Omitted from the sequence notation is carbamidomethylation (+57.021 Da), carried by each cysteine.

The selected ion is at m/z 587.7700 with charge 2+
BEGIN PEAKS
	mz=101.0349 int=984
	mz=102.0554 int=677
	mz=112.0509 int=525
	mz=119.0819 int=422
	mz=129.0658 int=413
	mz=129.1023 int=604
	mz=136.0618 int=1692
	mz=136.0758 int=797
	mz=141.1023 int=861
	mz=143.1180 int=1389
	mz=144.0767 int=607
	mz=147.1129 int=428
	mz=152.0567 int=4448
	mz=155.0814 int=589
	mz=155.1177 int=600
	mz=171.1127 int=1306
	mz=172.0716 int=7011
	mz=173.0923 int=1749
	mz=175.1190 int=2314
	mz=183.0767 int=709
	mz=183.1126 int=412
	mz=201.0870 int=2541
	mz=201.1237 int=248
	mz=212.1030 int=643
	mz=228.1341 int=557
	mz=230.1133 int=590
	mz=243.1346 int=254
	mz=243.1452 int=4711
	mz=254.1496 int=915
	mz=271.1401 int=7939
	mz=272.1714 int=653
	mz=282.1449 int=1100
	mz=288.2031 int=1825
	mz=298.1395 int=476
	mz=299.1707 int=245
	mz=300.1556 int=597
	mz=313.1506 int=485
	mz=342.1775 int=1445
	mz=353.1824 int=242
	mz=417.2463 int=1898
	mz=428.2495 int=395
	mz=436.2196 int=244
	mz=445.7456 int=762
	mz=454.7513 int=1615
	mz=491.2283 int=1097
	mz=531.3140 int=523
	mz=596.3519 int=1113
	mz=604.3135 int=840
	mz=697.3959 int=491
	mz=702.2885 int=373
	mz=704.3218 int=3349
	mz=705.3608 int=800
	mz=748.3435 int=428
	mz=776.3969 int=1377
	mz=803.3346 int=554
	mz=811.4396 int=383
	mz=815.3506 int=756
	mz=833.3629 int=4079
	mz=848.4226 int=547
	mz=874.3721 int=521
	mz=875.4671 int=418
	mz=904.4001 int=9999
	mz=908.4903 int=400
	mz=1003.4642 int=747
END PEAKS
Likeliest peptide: [+43.0058]-GAVAEDGDELR (99%)
Bonds covered: 8 of 10 | Protein's organism: Homo sapiens | Neutral mass: 1173.525 Da | Order taken from the database: D6-D8
Peak annotations:
175.1190,y1
288.2031,y2
417.2463,y3
704.3218,y6
833.3629,y7
904.4001,y8
1003.4642,y9
101.0349,b1
172.0716,b2
271.1401,b3
342.1775,b4
815.3506,y7-H2O
144.0767,a2
243.1452,a3
143.1180,internal AV-CO
171.1127,internal AV
173.0923,internal AE-CO
183.0767,internal AE-H2O
201.0870,internal AE
243.1346,internal EL
282.1449,internal VAE-H2O
300.1556,internal VAE
102.0554,E immonium

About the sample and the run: Sampled organism(s): Homo sapiens. Metastatic castration resistant prostate cancer tissues obtained at rapid autopsy were profiled by phosphoproteomics and integrated with mutational and transcriptomic data to infer activated kinases and signaling networks per patient. Patient pathway profiles were compared with prostate cancer cell lines such as 22Rv1. Experimental condition: method: Q Exactive. Proteolysis was carried out with trypsin. The experiment used HCD for fragmentation.